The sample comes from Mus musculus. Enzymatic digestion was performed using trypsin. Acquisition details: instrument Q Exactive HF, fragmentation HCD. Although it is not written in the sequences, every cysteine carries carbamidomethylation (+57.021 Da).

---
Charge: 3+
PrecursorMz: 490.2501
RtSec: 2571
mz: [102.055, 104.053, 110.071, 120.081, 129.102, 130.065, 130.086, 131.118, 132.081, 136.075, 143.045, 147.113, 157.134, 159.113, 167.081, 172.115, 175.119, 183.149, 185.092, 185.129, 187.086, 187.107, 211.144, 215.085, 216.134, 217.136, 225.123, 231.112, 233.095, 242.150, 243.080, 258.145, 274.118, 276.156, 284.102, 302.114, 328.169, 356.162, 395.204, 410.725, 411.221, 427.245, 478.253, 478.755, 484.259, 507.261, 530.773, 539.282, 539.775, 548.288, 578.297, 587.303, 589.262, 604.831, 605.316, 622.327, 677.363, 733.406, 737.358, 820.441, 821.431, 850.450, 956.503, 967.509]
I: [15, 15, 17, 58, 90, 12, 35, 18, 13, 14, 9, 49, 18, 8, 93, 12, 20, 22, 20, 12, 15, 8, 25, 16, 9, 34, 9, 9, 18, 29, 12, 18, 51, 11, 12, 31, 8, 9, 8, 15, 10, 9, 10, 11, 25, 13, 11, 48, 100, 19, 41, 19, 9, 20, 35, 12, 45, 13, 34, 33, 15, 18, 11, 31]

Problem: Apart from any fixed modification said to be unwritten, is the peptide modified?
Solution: No modification to report.

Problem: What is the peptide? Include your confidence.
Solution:
1) EMIQFSKDTLEK [almost certain, 99%]

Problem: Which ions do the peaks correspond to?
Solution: 102.055 -> a1, 104.053 -> immonium M, 120.081 -> immonium F, 129.102 -> y1-H2O, 130.086 -> y1-NH3, 147.113 -> y1, 216.134 -> internal-SK, 233.095 -> a2, 242.150 -> internal-IQ, 243.080 -> b2-H2O, 258.145 -> y2-H2O, 276.156 -> y2, 356.162 -> b3-H2O, 410.725 -> y7^2, 484.259 -> y8^2, 539.282 -> y9-H2O^2, 539.775 -> y9-NH3^2, 548.288 -> y9^2, 587.303 -> y5-H2O, 604.831 -> y10^2, 605.316 -> y5, 733.406 -> y6, 820.441 -> y7, 967.509 -> y8

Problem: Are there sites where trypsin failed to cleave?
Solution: The sequence shows 1: after K7.

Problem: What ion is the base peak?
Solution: mz=539.775; ion=y9-NH3^2; description=the last 9 residues (QFSKDTLEK), charge 2+ after loss of ammonia

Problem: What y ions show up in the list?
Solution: y1, y2, y5, y6, y7, y8, y9 and y10.